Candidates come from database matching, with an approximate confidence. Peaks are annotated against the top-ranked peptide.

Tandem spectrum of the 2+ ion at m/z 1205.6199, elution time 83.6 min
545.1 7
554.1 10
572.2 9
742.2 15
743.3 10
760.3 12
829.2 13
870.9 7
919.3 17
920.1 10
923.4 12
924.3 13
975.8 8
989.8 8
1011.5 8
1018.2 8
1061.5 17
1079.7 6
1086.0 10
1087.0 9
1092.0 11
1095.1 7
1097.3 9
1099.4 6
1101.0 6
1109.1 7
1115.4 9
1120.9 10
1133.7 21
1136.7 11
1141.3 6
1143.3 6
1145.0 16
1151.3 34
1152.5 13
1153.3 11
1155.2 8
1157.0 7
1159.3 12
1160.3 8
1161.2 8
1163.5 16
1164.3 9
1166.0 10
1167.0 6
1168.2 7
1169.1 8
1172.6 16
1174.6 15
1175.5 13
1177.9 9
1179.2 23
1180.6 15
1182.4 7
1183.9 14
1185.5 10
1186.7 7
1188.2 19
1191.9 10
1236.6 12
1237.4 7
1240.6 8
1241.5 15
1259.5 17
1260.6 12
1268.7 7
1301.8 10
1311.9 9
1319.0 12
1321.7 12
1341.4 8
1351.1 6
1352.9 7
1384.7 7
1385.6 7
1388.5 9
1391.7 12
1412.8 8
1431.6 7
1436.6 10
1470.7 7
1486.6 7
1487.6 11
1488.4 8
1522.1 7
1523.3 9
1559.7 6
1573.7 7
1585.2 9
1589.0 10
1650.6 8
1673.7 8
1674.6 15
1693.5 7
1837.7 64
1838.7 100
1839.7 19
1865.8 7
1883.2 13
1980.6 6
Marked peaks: 545.1 y5, 760.3 y8 +SGA, 923.4 y9 +Y, 1151.3 y11 +EV, 1321.7 y13 +AV, 1436.6 y14 +N[Deamidated], 1838.7 y18, 920.1 y18^2+, 572.2 b5, 1259.5 b12, 1388.5 b13 +E, 1487.6 b14 +V, 1650.6 b15 +Y, 1865.8 b18 +SGA, 1980.6 b19 +N[Deamidated], 742.2 y8-H2O, 554.1 b5-H2O, 1143.3 b11-NH3, 1241.5 b12-H2O, 1470.7 b14-NH3, 1837.7 a18, 743.3 y8-H2O isotope, 1260.6 b12 isotope, 1488.4 b14 isotope, 1839.7 y18 isotope
Putative peptide: IITMLPSSMN[Deamidated]AVEVYSGAN[Deamidated]GILK
P(correct): 80%
Observed mass: 2409.225 Da

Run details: Protease for the digest: trypsin. The fragmentation method was CID. MS2 resolution: low (0.5 m/z tolerance).